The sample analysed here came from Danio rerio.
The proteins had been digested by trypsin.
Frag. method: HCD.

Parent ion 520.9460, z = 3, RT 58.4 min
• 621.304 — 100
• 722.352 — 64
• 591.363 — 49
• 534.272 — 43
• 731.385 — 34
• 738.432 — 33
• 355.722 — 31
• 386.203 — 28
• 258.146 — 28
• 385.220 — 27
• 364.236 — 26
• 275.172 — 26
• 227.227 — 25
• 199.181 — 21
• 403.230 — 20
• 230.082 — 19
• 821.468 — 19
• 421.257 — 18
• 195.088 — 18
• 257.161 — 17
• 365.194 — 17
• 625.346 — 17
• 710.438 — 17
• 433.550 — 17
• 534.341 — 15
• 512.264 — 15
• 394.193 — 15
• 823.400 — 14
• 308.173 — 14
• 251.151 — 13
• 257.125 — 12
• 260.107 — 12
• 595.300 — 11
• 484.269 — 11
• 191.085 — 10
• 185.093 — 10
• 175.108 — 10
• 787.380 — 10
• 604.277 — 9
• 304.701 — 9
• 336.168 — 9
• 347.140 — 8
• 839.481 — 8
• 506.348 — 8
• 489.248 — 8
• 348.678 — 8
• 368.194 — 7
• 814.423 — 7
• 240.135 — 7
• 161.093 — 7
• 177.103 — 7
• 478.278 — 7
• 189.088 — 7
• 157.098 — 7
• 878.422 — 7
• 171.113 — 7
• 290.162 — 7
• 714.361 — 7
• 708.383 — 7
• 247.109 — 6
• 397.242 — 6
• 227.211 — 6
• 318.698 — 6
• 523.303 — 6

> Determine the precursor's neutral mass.
1559.816 Da = 3 × (m/z − 1.00728).

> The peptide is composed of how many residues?
The peptide has 14 residues.

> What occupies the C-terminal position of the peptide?
That is lysine (K).

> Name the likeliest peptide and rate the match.
ILHGLGFTTSMQQK (prob. 99%)

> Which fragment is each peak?
161.093 [internal TS-CO]; 171.113 [internal GL]; 189.088 [internal TS]; 195.088 [internal HG]; 199.181 [a2+]; 251.151 [internal LH]; 257.125 [internal QQ]; 257.161 [y2-H2O+]; 258.146 [y2-NH3+]; 260.107 [internal MQ]; 275.172 [y2+]; 308.173 [internal LHG]; 347.140 [internal SMQ]; 364.236 [b3+]; 365.194 [internal HGLG]; 385.220 [y3-H2O+]; 386.203 [y3-NH3+]; 403.230 [y3+]; 421.257 [b4+]; 506.348 [a5+]; 534.272 [y4+]; 534.341 [b5+]; 591.363 [b6+]; 604.277 [y5-NH3+]; 621.304 [y5+]; 710.438 [a7+]; 722.352 [y6+]; 738.432 [b7+]; 821.468 [b8-H2O+]; 823.400 [y7+]; 839.481 [b8+]

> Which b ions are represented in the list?
b3, b4, b5, b6, b7 and b8.

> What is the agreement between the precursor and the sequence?
Error +2.0 ppm vs. calculated m/z 520.9449.